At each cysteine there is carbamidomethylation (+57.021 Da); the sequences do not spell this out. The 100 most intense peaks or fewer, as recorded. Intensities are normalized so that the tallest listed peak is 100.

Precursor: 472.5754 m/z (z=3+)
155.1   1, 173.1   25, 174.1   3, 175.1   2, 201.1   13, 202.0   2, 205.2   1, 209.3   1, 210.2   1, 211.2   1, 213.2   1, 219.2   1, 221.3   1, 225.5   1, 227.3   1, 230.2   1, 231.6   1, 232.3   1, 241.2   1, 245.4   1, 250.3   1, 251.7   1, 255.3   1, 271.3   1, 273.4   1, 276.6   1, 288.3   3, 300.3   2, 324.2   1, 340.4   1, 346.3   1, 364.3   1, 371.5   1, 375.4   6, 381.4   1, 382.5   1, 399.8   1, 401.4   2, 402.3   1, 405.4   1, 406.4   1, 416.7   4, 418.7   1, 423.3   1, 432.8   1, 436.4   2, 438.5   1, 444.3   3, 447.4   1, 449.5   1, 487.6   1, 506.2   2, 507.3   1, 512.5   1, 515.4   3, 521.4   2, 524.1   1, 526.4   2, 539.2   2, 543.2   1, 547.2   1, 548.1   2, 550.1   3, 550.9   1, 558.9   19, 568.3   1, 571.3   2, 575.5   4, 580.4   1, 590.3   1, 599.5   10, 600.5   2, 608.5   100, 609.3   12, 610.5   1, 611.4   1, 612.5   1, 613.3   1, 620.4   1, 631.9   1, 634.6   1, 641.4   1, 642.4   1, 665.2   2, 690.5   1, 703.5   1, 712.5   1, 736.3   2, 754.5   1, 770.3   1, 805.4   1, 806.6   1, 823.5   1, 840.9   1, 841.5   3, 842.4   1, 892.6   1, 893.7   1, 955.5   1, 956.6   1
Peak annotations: 608.5: y12 2+, 173.1: a2, 201.1: b2, 599.5: y12-H2O 2+, 416.7: y8 2+, 575.5: y5, 841.5: b9, 288.3: y5 2+, 842.4: b9 13C
Possible peptides:
- SLQLAAAADPSESR: 0.35
- another sequence or form: 0.65
Neutral mass: 1414.704 Da

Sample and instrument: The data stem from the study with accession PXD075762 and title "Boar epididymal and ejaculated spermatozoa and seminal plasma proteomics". Sample from Sus scrofa domesticus. The study characterises the proteomes of boar epididymal spermatozoa, ejaculated spermatozoa and seminal plasma to identify seminal plasma proteins bound to ejaculated sperm. Pooled samples from several boars were separated by SDS-PAGE into 20 gel bands each, and each band was analysed by nanoLC-MS/MS, in technical triplicate for the sperm samples. Sample details: strain: Pietrain; material: epididymal spermatozoa; health: mature fertile; fraction: gel band 18; extract: SDS extraction, SDS-PAGE in-gel tryptic digest. Peptides were generated by digestion with trypsin. Instrument: LTQ Orbitrap Velos (fragmentation by CID). Fragment masses are of low resolution, good to about 0.5 m/z.